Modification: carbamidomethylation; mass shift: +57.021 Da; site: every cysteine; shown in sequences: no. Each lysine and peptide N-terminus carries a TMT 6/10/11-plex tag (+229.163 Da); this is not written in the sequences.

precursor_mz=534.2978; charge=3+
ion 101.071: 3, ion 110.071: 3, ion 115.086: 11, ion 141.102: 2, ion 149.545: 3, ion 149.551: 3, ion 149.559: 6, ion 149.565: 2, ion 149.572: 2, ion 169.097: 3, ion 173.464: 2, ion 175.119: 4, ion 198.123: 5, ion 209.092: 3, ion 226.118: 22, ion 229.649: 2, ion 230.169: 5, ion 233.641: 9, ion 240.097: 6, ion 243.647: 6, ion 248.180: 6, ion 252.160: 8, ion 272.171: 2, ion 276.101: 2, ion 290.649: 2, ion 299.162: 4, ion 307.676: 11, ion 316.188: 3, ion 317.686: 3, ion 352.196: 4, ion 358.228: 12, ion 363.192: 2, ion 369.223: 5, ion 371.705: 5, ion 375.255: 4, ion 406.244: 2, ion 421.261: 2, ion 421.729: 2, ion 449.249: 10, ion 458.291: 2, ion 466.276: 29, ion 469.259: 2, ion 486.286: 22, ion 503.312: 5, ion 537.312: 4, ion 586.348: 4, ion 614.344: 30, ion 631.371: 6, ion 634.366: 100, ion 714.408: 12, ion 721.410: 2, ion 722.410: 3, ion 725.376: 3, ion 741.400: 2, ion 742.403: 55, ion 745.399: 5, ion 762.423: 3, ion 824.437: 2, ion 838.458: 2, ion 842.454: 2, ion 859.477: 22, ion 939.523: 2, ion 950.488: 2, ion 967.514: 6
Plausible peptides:
1. QQQQPQPAPPPR | secure
PTMs: only the fixed ones | Calculated monoisotopic mass: 1599.8684 Da | Error: +2.0 ppm | From protein: GTPase-activator protein for rho-like GTPases-like protein (CTHT_0057270, G0SCH7) | Organism: Chaetomium thermophilum | Observed mass: 1599.872 Da | Order not fixed by the main ion series: none
Labelled peaks:
ion 101.071: 3 Imm-Q, ion 110.071: 3 ?, ion 115.086: 11 ?, ion 141.102: 2 PA-CO internal, ion 149.545: 3 ?, ion 149.551: 3 ?, ion 149.559: 6 ?, ion 149.565: 2 ?, ion 149.572: 2 ?, ion 169.097: 3 PA internal, ion 173.464: 2 ?, ion 175.119: 4 y1, ion 198.123: 5 QP-CO internal, ion 209.092: 3 ?, ion 226.118: 22 QP internal, ion 229.649: 2 ?, ion 230.169: 5 whole tag, ion 233.641: 9 y4++, ion 240.097: 6 ?, ion 243.647: 6 ?, ion 248.180: 6 ?, ion 252.160: 8 ?, ion 272.171: 2 y2, ion 276.101: 2 ?, ion 290.649: 2 ?, ion 299.162: 4 ?, ion 307.676: 11 ?, ion 316.188: 3 ?, ion 317.686: 3 y6++, ion 352.196: 4 y3-NH3, ion 358.228: 12 b1, ion 363.192: 2 ?, ion 369.223: 5 y3, ion 371.705: 5 ?, ion 375.255: 4 ?, ion 406.244: 2 ?, ion 421.261: 2 ?, ion 421.729: 2 y8-NH3++, ion 449.249: 10 y4-NH3, ion 458.291: 2 a2, ion 466.276: 29 y4, ion 469.259: 2 b2-NH3, ion 486.286: 22 b2, ion 503.312: 5 ?, ion 537.312: 4 y5, ion 586.348: 4 a3, ion 614.344: 30 b3, ion 631.371: 6 ?, ion 634.366: 100 y6, ion 714.408: 12 a4, ion 721.410: 2 ?, ion 722.410: 3 ?, ion 725.376: 3 b4-NH3, ion 741.400: 2 ?, ion 742.403: 55 b4, ion 745.399: 5 y7-NH3, ion 762.423: 3 y7, ion 824.437: 2 ?, ion 838.458: 2 ?, ion 842.454: 2 y8-NH3, ion 859.477: 22 y8, ion 939.523: 2 a6, ion 950.488: 2 b6-NH3, ion 967.514: 6 b6

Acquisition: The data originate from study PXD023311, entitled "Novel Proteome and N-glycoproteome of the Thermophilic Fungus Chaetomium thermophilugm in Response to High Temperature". The sample is from Thermochaetoides thermophila. Sample conditions: strain: CGMCC 3.17990; material: mycelium; medium: CCM medium; time: 3 days growth; temperature: 30, 50 and 55 °C mixed in one TMT set; fraction: 18. The protease used was trypsin. Fragmentation was carried out by HCD, with Q Exactive Plus as the instrument.